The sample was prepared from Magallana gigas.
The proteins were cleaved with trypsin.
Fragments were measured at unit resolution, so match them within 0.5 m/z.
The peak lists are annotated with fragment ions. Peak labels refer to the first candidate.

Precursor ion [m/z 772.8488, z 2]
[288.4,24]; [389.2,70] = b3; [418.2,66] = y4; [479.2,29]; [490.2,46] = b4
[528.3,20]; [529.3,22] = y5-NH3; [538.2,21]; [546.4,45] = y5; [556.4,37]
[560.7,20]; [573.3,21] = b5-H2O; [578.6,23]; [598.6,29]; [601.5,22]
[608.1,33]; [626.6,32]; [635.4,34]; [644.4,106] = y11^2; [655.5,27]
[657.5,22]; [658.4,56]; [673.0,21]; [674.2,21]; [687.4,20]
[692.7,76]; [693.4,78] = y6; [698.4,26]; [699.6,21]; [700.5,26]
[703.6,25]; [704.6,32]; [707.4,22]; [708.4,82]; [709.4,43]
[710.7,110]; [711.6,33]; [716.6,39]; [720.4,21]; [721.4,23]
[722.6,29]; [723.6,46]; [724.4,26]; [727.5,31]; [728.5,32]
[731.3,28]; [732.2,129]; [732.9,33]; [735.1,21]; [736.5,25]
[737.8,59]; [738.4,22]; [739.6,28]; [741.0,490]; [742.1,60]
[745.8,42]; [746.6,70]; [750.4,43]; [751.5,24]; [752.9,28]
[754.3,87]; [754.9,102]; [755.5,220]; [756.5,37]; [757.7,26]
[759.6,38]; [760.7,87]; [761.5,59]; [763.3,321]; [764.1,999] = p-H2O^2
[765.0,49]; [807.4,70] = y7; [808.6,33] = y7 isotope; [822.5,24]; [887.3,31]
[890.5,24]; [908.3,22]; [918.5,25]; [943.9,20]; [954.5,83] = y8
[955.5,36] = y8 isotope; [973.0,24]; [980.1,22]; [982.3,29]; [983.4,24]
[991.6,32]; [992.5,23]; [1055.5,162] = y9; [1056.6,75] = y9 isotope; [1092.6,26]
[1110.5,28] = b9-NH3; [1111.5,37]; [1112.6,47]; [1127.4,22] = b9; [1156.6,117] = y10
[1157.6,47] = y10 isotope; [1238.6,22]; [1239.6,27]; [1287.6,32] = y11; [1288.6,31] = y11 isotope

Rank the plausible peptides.
C[Carbamidomethyl]PMTTM[Oxidation]NFQSLAK (prob. 0.99)

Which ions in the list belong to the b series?
b3, b4 and b9.

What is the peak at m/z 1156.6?
At m/z 1156.6 the ion is y10, which denotes the last 10 residues (TTMNFQSLAK), charge 1+.